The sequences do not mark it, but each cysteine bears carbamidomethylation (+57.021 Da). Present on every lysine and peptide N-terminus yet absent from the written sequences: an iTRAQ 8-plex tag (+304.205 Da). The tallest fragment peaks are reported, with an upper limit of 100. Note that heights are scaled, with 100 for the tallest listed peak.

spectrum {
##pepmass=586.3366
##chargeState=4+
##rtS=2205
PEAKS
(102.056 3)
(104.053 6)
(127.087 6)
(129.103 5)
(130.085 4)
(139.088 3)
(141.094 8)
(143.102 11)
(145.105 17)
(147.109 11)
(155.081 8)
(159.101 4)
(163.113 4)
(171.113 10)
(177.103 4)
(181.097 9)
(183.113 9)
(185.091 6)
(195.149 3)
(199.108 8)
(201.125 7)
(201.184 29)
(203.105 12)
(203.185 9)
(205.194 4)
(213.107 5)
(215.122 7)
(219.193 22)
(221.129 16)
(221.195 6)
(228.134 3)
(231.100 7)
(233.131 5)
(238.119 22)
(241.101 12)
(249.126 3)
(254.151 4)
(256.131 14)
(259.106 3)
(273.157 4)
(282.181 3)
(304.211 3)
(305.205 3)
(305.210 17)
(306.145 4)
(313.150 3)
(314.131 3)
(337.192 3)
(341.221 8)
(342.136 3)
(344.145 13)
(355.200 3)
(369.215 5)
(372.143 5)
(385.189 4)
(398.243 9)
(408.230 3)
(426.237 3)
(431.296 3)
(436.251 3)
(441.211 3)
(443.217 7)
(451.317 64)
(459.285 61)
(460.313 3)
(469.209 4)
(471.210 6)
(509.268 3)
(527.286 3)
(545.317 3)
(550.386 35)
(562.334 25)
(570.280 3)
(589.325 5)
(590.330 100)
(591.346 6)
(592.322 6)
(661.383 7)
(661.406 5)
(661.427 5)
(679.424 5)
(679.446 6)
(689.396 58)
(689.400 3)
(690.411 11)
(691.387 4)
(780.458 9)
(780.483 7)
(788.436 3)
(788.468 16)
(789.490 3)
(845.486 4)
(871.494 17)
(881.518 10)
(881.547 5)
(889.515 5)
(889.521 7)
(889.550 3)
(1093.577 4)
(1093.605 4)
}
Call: PGMVVTFGPTGLTTEVK
P(correct): 0.99
Molecular formula: C92[13C]14H176N24[15N]2O30S | Calculated mass: 2341.3177 Da | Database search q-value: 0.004 | Residues the ladder does not order: P1-G2, F7-G8, P9-L12
Interpreted peaks: b3+ = 590.330, y1+ = 451.317, b2+ = 459.285, b4+ = 689.396, y2+ = 550.386, a3+ = 562.334, int. GPT-H2O = 238.119, b6-H2O+ = 871.494, intact tag = 305.210, b5+ = 788.468, int. TF-CO = 221.129, int. GPT = 256.131, int. TT = 203.105, y5+ = 881.518, int. GL = 171.113, int. PT-H2O = 181.097, int. VT-H2O = 183.113, int. GP = 155.081, int. PT = 199.108, y4+ = 780.483, int. VT = 201.125, int. TE = 231.100, int. TT-H2O = 185.091, imm(M) = 104.053, int. GP-CO = 127.087, y3+ = 679.424, y3-H2O+ = 661.427, a4+ = 661.406, int. PTGL = 369.215, b6+ = 889.515, int. TFG = 306.145, b8+ = 1093.605, int. GPTG = 313.150, imm(E) = 102.056, int. TF = 249.126, a2+ = 431.296

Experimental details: Sample from Arachis hypogaea. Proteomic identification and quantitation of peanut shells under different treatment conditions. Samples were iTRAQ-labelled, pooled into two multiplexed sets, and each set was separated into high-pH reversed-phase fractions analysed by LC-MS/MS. Conditions of this sample: run type: fraction series; material: shell; extract: high-pH reversed-phase peptide fraction; itraq channels: mixed treatment conditions. The peptides come from proteins digested with trypsin. What were the spectra measured on? TripleTOF 5600.